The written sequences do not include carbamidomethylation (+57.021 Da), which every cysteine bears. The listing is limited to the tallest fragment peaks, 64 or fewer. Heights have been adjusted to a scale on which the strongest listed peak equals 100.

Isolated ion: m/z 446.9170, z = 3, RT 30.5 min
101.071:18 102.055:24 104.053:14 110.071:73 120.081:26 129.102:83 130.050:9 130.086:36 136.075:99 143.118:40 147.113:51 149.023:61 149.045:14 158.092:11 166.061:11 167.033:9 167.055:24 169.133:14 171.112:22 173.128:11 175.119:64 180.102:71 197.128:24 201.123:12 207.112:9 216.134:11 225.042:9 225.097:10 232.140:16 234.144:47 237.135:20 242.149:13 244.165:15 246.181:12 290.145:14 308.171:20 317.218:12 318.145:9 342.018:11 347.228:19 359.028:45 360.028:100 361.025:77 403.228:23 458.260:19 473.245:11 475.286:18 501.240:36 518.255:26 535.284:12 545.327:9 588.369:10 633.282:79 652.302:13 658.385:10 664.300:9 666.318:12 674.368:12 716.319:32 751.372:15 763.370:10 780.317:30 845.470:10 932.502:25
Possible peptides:
1) VAVHSEQIQISK - confident
Chemical formula: C58H99N17O19
Precursor error: -0.9 ppm
Share of listed intensity explained: 32%
Backbone bonds with an ion: 9 of 11
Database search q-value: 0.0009
Protein match: Keratin, type I cytoskeletal 19 (Krt19, P19001)
Location: 285-296
Stretches of unproven order: V1-A2, E6-Q7
Identified fragments: 129.102 y(1)-18 | 110.071 imm H | 147.113 y(1) | 234.144 y(2) | 143.118 a(2) | 130.086 y(1)-17 | 932.502 y(8) | 102.055 imm E | 171.112 b(2) | 308.171 internal AVH | 458.260 y(4)-17 | 347.228 y(3) | 101.071 imm Q | 475.286 y(4) | 751.372 b(7) | 535.284 y(9)^2+ | 216.134 y(2)-18 | 845.470 y(7) | 588.369 y(5)

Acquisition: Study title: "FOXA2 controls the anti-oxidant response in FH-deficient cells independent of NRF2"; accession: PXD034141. Taxon: Mus musculus. Sample details: strain: Fh1-/- clone 1 cell line; material: cells; genotype: Fh1 knockout; time: 48 hours culture; extract: RIME immunoprecipitation, on-bead tryptic digest. Protease used: trypsin. Fragmentation was carried out by HCD, with Q Exactive HF as the instrument.